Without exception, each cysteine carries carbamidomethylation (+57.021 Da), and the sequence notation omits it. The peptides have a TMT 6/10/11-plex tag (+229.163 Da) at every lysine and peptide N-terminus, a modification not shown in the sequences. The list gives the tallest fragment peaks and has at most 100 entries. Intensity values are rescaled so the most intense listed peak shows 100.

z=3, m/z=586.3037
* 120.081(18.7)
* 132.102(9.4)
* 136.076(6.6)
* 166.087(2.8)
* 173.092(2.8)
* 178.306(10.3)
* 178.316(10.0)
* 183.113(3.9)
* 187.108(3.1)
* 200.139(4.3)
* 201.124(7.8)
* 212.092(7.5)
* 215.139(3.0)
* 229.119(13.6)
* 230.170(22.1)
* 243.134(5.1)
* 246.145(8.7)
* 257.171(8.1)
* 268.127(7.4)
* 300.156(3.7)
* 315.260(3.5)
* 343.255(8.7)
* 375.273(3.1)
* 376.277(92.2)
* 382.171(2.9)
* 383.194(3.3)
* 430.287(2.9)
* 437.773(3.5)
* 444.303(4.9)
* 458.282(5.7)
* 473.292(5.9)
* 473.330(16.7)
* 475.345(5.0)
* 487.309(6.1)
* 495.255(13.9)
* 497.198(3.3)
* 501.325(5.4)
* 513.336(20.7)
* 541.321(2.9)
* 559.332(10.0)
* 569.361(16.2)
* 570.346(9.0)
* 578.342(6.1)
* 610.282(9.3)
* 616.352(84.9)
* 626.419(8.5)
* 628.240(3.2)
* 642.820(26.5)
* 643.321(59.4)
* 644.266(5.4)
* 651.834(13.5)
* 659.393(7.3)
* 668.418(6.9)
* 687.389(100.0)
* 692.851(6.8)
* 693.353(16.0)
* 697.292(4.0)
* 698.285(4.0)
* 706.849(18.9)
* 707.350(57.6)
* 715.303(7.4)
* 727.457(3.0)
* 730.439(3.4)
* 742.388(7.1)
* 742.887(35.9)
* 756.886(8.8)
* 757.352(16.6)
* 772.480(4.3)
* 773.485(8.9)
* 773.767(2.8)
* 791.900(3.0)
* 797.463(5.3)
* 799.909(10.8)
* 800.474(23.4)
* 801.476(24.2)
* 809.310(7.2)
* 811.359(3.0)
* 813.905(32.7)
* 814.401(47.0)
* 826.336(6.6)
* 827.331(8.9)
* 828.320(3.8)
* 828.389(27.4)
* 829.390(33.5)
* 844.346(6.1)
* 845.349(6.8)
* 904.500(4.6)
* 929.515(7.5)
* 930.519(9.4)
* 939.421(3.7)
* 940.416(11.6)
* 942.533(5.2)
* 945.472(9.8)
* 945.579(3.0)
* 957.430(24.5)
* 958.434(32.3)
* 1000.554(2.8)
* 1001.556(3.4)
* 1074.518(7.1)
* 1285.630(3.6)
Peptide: LTGDALEAFDQVNI and a sodium ion in place of a proton (+21.982 Da), position not fixed by the fragments
Est. probability: 90%
Fragment assignments: 120.081 [imm F], 132.102 [y1], 229.119 [y2-NH3], 230.170 [whole tag], 246.145 [y2], 300.156 [int. DAL], 315.260 [a1], 343.255 [b1], 444.303 [b2], 473.330 [a3], 501.325 [b3], 610.282 [y5], 616.352 [b4], 659.393 [a5], 687.389 [b5], 757.352 [y6], 772.480 [a6], 800.474 [b6], 801.476 [b6 M+1], 811.359 [y7-NH3], 828.389 [y7], 929.515 [b7], 939.421 [y8-H2O], 957.430 [y8], 1000.554 [b8], 1001.556 [b8 M+1]

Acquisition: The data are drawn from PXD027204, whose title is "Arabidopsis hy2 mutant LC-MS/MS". The origin of the sample is Arabidopsis thaliana. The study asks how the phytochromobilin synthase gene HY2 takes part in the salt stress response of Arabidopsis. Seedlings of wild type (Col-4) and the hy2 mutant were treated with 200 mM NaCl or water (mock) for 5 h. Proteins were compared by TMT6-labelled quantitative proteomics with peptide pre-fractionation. Sample conditions: strain: Col-4; material: seedlings; genotype: wild type; medium: half-strength Murashige and Skoog, 1% sucrose, agar; fraction: 5. Proteins were subjected to digestion with trypsin. The mass spectrometer used was Orbitrap Fusion Lumos, with HCD as the fragmentation method.